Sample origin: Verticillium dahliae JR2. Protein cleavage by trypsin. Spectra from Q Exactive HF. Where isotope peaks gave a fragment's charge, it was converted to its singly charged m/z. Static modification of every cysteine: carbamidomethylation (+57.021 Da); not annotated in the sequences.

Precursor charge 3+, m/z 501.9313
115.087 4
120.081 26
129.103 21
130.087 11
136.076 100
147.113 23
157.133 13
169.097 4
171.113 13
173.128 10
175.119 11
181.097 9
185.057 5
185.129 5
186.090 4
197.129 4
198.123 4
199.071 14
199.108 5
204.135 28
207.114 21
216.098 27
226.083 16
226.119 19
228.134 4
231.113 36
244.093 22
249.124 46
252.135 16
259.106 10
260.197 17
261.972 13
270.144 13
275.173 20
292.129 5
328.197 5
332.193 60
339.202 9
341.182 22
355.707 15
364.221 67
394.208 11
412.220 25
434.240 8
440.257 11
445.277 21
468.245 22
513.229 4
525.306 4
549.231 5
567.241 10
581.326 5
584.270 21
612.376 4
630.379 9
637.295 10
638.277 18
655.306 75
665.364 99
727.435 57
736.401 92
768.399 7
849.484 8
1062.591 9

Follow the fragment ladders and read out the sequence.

A precursor at m/z 501.9313 with charge 3+ means a neutral mass of 1502.772 Da.

With water plus a proton (19.018) as the starting point, the y ladder from the C-terminus reads:
y1 147.113: +128.095 = K
y2 204.135: +57.022 = G
y3 275.173: +71.038 = A
y4 332.193: +57.020 = G
y5 445.277: +113.084 = L/I
y7 665.364: +220.087 = a gap consistent with G + Y
y8 736.401: +71.037 = A
y9 849.484: +113.083 = L/I
y ion 1062.591: +213.107 = a gap consistent with G + R, or N + V
Between the last y ion and the whole peptide (MH+): 441.19 = a stretch of undetermined residues

b ions in order from the N-terminus, measured from a proton (1.007):
b2 244.093: +243.086 = a gap consistent with D + Q, or E + N, or G + W
b ion 513.229: +269.136 = a stretch of undetermined residues
b ion 584.270: +71.041 = A
b ion 655.306: +71.036 = A
b ion 768.399: +113.093 = L/I

The complement of y 1062.591 lies 198.10 from b 244.093: a gap consistent with P + T
The complement of y 1062.591 lies 71.03 from b 513.229: A

These steps get as far as (243.086 Da)(198.10 Da)AAALA(220.087 Da)LGAGK, leaving the gaps open. L = Leu or Ile.

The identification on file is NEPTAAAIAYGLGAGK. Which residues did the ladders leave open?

- NE: calculated 243.086, observed 243.086
- PT: calculated 198.100, observed 198.10
- YG: calculated 220.085, observed 220.087
Its calculated mass is 1502.773 Da, and the precursor gives 1502.772.

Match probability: 99%
Peak annotations: 147.113 is y1; 204.135 is y2; 275.173 is y3; 332.193 is y4; 445.277 is y5; 665.364 is y7; 736.401 is y8; 849.484 is y9; 1062.591 is y12; 244.093 is b2; 513.229 is b5; 584.270 is b6; 655.306 is b7; 768.399 is b8; 129.103 is y1-H2O; 130.087 is y1-NH3; 226.083 is b2-H2O; 567.241 is b6-NH3; 637.295 is b7-H2O; 638.277 is b7-NH3; 216.098 is a2; 157.133 is internal AI-CO; 171.113 is internal GL; 181.097 is internal PT-H2O; 185.129 is internal AI; 186.090 is internal GAG; 199.108 is internal PT; 228.134 is internal GLG; 252.135 is internal PTA-H2O; 270.144 is internal PTA; 292.129 is internal AYG; 341.182 is internal PTAA; 412.220 is internal PTAAA; 525.306 is internal PTAAAI; 136.076 is Imm-Y